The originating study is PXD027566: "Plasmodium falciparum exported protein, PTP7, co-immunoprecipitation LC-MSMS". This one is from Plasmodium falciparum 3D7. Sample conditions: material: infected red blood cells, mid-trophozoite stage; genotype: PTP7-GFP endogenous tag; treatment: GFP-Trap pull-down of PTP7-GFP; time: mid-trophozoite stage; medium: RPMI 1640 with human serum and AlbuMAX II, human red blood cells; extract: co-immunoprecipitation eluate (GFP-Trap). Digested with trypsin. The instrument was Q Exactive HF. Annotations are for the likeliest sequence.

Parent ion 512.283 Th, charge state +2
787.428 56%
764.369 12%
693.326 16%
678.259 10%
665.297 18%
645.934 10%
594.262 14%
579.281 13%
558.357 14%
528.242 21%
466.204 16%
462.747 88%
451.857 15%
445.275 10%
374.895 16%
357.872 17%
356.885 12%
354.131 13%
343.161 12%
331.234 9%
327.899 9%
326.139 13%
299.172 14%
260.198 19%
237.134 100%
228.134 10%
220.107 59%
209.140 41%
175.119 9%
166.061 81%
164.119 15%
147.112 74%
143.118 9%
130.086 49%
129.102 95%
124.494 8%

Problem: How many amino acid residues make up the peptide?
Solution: 9 residues long.

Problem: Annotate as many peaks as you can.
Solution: y(1) +K = 147.112, y(2) +L = 260.198, y(3) +A = 331.234, y(4) +N = 445.275, y(5) +L = 558.357, y(7) +ND = 787.428, y(8)^2 +H = 462.747, b(2) +VH = 237.134, b(4) +ND = 466.204, b(5) +L = 579.281, b(6) +N = 693.326, b(7) +A = 764.369, y(1)-H2O = 129.102, y(1)-NH3 = 130.086, a(2) = 209.140, int LN = 228.134, int LNA = 299.172, int NDL = 343.161

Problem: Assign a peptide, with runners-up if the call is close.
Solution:
1. VHNDLNALK (0.99)

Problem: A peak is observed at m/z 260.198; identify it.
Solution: m/z 260.198 is due to y(2), that is, the last 2 residues (LK), charge 1+.